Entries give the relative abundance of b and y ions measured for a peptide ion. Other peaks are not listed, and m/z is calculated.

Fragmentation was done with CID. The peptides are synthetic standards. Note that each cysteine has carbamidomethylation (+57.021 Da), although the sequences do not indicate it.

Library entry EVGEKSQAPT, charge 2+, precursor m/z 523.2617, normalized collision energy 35
  217.118, 100 y2
  829.405, 80 b8
  817.405, 42 y8
  288.155, 25 y3
  631.341, 21 y6
  458.740, 18 y9++
  463.733, 16 b9++
  758.368, 14 b7
  409.206, 11 y8++
  415.182, 11 b4
  503.246, 11 y5
  229.118, 7 b2
  416.214, 4 y4
  760.384, 4 y7
  315.658, 3 b6++
  630.309, 3 b6

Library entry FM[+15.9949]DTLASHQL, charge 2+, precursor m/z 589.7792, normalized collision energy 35
  884.447, 100 y8
  555.289, 70 y5
  524.232, 64 b9++
  484.251, 47 y4
  668.373, 26 y6
  397.219, 24 y3
  410.138, 23 b3
  769.420, 23 y7
  624.270, 22 b5
  295.111, 21 b2
  511.186, 18 b4
  695.307, 16 b6
  919.398, 12 b8
  516.245, 11 y9++
  782.339, 8 b7
  260.160, 6 y2
  278.148, 6 y5++
  460.203, 3 b8++
  1031.483, 3 y9
  1047.456, 1 b9

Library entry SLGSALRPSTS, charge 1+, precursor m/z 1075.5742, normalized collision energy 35
  685.399, 100 b7
  988.542, 71 y10
  970.532, 51 b10
  875.458, 13 y9
  731.405, 7 y7
  869.484, 7 b9
  529.298, 6 b6
  391.182, 5 y4
  416.214, 4 b5
  660.367, 4 y6
  818.437, 4 y8
  547.283, 3 y5
  782.452, 2 b8

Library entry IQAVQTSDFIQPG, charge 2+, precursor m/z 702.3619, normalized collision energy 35
  1231.632, 100 b11
  1103.573, 24 b10
  864.410, 8 y8
  540.314, 7 b5
  301.151, 6 y3
  641.362, 6 b6
  676.330, 6 y6
  763.362, 5 y7
  843.421, 5 b8
  990.489, 5 b9
  992.468, 5 y9
  412.255, 4 b4
  728.394, 4 b7
  561.303, 3 y5
  313.187, 2 b3
  242.150, 1 b2
  414.235, 1 y4
  1091.537, 1 y10
  1162.574, 1 y11

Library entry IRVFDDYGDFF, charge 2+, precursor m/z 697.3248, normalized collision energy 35
  614.785, 100 b10++
  1081.495, 98 b9
  631.356, 74 b5
  1228.563, 42 b10
  909.446, 38 b7
  541.251, 36 b9++
  648.266, 32 y5
  640.783, 28 y10++
  313.155, 26 y2
  746.383, 20 b6
  516.329, 16 b4
  966.468, 12 b8
  1124.457, 12 y9
  763.293, 10 y6
  373.695, 8 b6++
  485.203, 8 y4
  270.192, 6 b2
  878.320, 6 y7
  369.261, 4 b3
  428.182, 4 y3
  455.227, 4 b7++
  1025.389, 4 y8

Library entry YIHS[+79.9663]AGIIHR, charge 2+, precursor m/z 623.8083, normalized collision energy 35
  485.735, 100 y8++
  595.367, 56 y5
  414.214, 44 b3
  425.262, 30 y3
  833.403, 29 y7
  666.405, 22 y6
  312.178, 14 y2
  538.346, 14 y4
  822.355, 13 b7
  935.439, 13 b8
  542.277, 8 y9++
  581.212, 8 b4
  970.462, 8 y8
  1072.498, 8 b9
  709.271, 5 b6
  277.155, 4 b2
  298.187, 4 y5++
  536.752, 3 b9++
  652.249, 3 b5
  468.223, 2 b8++
  326.628, 1 b5++
  417.205, 1 y7++

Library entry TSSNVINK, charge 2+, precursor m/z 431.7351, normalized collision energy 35
  674.383, 100 y6
  189.087, 30 b2
  374.240, 24 y3
  261.156, 20 y2
  381.211, 19 y7++
  587.351, 17 y5
  489.230, 14 b5
  147.113, 11 y1
  602.314, 11 b6
  716.357, 11 b7
  473.308, 10 y4
  237.158, 9 y4++
  761.415, 9 y7
  337.695, 6 y6++
  276.119, 4 b3
  390.162, 4 b4
  294.179, 3 y5++

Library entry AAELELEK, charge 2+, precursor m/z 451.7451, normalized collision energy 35
  760.409, 100 y6
  631.366, 45 y5
  143.081, 20 b2
  518.282, 18 y4
  380.708, 13 y6++
  272.124, 12 b3
  756.377, 10 b7
  416.227, 9 y7++
  389.239, 8 y3
  385.208, 7 b4
  276.155, 6 y2
  831.446, 6 y7
  627.335, 5 b6
  514.251, 4 b5
  147.113, 3 y1

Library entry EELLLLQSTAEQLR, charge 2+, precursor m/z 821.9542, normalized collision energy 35
  804.421, 100 y7
  932.480, 75 y8
  1045.564, 69 y9
  717.389, 67 y6
  692.912, 44 y12++
  711.429, 39 b6
  1158.648, 39 y10
  926.519, 36 b8
  616.341, 32 y5
  545.304, 31 y4
  598.345, 26 b5
  839.487, 20 b7
  1027.567, 15 b9
  485.261, 14 b4
  416.262, 12 y3
  1098.604, 12 b10
  1227.647, 12 b11
  1468.789, 11 b13
  636.370, 10 y11++
  1355.705, 10 b12
  288.203, 8 y2
  372.177, 8 b3
  1271.732, 8 y11
  757.433, 3 y13++
  259.092, 2 b2
  402.714, 2 y7++

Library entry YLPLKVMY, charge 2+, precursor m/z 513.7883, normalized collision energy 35
  750.422, 100 y6
  375.715, 73 y6++
  277.155, 37 b2
  845.495, 6 b7
  182.081, 4 y1
  423.251, 3 b7++
  714.455, 1 b6

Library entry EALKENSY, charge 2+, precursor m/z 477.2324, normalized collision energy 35
  182.081, 100 y1
  640.294, 67 y5
  269.113, 52 y2
  753.378, 48 y6
  772.384, 38 b7
  512.199, 35 y4
  201.087, 23 b2
  377.193, 19 y6++
  383.156, 17 y3
  386.695, 17 b7++
  314.171, 8 b3
  685.352, 8 b6
  442.266, 6 b4

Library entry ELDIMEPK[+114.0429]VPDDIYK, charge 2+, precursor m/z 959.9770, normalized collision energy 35
  1188.626, 100 y9
  750.367, 63 y6
  1317.668, 25 y10
  594.817, 20 y9++
  731.328, 18 b6
  1169.587, 17 b9
  1448.709, 15 y11
  849.435, 10 y7
  781.400, 7 y12++
  425.221, 6 y7++
  602.285, 6 b5
  838.914, 6 y13++
  538.287, 5 y4
  358.161, 4 b3
  423.260, 3 y3
  471.245, 3 b4
  724.858, 3 y11++
  895.456, 3 y14++
  1091.573, 3 y8
  310.176, 2 y2
  828.381, 2 b7
  1070.519, 2 b8
  1381.667, 2 b11
  1609.778, 2 b13
  659.338, 1 y10++
  1496.694, 1 b12
  1561.793, 1 y12